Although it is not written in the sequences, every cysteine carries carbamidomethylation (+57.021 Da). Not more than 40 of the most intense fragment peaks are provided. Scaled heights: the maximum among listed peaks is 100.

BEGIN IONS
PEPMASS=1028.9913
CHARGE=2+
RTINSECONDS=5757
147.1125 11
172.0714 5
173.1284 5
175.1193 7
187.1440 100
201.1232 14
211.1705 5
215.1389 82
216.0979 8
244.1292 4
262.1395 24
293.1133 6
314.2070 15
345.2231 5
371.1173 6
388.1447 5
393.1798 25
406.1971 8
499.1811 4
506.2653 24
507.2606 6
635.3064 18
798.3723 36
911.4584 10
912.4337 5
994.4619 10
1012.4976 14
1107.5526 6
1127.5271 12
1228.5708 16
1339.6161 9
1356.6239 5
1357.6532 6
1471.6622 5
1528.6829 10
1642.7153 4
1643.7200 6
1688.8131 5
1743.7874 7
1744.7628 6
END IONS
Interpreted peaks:
147.1125: y1
172.0714: NG internal
173.1284: VT-CO internal
187.1440: a2
201.1232: VT internal
215.1389: b2
216.0979: TN internal
244.1292: y2-H2O
262.1395: y2
293.1133: YE internal
314.2070: b3
388.1447: TNGD internal
393.1798: y3
406.1971: IYE internal
506.2653: y4
635.3064: y5
798.3723: y6
911.4584: y7
912.4337: b9-H2O
1012.4976: y8
1127.5271: y9
1228.5708: y10
1339.6161: y11-NH3
1356.6239: y11
1471.6622: y12
1528.6829: y13
1642.7153: y14
1643.7200: y14 isotope
1743.7874: y15
Ranking:
1. TIVTNGDQTDTIYELMDK	99%
Molecular formula: C87H141N21O34S
Calculated mass: 2055.9671 Da
Error: +0.5 ppm
Order taken from the database: T1-I2

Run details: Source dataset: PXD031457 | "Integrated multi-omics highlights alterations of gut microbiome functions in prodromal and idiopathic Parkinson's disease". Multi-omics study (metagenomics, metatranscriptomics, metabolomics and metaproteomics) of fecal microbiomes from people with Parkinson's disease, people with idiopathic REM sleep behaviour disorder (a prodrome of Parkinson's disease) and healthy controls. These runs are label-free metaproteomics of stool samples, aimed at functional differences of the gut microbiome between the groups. Recorded for this sample: organism: human gut metagenome; material: feces. The digest was prepared with trypsin. Instrument of acquisition: Q Exactive HF.